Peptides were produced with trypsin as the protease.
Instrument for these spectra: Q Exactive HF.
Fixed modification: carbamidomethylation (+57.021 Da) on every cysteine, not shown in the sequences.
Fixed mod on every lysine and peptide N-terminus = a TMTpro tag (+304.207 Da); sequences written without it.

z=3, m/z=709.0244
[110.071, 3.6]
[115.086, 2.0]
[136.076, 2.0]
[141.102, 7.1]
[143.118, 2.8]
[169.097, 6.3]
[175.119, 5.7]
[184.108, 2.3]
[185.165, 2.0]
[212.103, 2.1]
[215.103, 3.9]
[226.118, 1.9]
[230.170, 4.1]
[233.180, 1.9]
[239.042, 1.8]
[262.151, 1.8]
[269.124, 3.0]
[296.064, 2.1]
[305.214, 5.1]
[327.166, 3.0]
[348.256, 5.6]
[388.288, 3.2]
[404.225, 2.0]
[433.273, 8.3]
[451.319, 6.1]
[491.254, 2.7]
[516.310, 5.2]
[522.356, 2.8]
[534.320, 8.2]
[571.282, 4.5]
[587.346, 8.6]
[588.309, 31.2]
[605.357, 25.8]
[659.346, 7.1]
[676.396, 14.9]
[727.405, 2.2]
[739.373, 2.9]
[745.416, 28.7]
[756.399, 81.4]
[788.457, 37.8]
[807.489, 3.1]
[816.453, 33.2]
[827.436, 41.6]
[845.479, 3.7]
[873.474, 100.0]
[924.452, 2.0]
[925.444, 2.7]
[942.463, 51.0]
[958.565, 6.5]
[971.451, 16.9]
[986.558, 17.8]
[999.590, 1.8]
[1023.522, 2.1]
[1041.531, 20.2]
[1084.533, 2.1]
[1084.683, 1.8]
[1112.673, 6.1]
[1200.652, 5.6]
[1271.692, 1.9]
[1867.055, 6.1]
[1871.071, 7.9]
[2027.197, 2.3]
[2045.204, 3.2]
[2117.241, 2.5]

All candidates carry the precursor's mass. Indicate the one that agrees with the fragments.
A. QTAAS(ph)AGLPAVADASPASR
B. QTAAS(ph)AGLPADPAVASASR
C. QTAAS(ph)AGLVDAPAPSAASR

Answer: C
The number of matched b and y ions is 10 for A, 10 for B and 16 for C.

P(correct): 99%
Peaks accounted for:
* 141.102 = int(AP-CO)
* 169.097 = int(AP)
* 175.119 = y1
* 215.103 = int(VD)
* 239.042 = int(AS(ph))
* 262.151 = y2
* 296.064 = int(S(ph)AG)
* 305.214 = cleaved tag
* 327.166 = int(APSA)
* 404.225 = y4
* 433.273 = b1
* 491.254 = y5
* 516.310 = b2-H2O
* 534.320 = b2
* 571.282 = y6-NH3
* 587.346 = b3-H2O
* 588.309 = y6
* 605.357 = b3
* 659.346 = y7
* 676.396 = b4
* 739.373 = y8-NH3
* 745.416 = b5-H3PO4
* 756.399 = y8
* 816.453 = b6-H3PO4
* 827.436 = y9
* 873.474 = b7-H3PO4
* 924.452 = y10-H2O
* 925.444 = y10-NH3
* 942.463 = y10
* 971.451 = b7
* 986.558 = b8-H3PO4
* 1023.522 = y11-H2O
* 1041.531 = y11
* 1084.533 = b8
* 1200.652 = b10-H3PO4
* 1271.692 = b11-H3PO4